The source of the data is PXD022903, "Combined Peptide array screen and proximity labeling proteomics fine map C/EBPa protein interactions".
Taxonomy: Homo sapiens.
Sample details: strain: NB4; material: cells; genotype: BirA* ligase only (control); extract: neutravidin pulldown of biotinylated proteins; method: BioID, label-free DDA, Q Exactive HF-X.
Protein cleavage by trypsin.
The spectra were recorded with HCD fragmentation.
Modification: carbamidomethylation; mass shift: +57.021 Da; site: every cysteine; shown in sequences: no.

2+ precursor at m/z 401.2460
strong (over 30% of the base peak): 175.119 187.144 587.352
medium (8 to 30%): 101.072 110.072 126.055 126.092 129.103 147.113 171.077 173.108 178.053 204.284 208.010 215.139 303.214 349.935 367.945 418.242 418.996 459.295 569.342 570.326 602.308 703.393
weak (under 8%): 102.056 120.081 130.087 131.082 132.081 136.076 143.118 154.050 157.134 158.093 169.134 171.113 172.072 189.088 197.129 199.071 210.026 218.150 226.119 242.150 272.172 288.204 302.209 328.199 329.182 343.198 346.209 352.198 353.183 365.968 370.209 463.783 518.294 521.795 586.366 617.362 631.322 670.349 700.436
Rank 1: TLQLQAK
Confidence: 99%
Runners-up: none
Theoretical neutral mass: 800.4756 Da
Mass error: +2.3 ppm
Intensity explained: 44%
Bonds covered: 6 of 6
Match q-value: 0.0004
Protein: TRAF3-interacting JNK-activating modulator (TRAF3IP3, Q9Y228)
Observed mass: 800.477 Da
Order not shown by the fragments: none
Labelled peaks:
imm Q	101.072
y1-H2O	129.103
y1-NH3	130.087
y1	147.113
a2	187.144
b2-H2O	197.129
b2	215.139
y2	218.150
y3-H2O	328.199
y3-NH3	329.182
b3	343.198
y3	346.209
internal-QLQ	370.209
y4	459.295
y5-NH3	570.326
y5	587.352
y6	700.436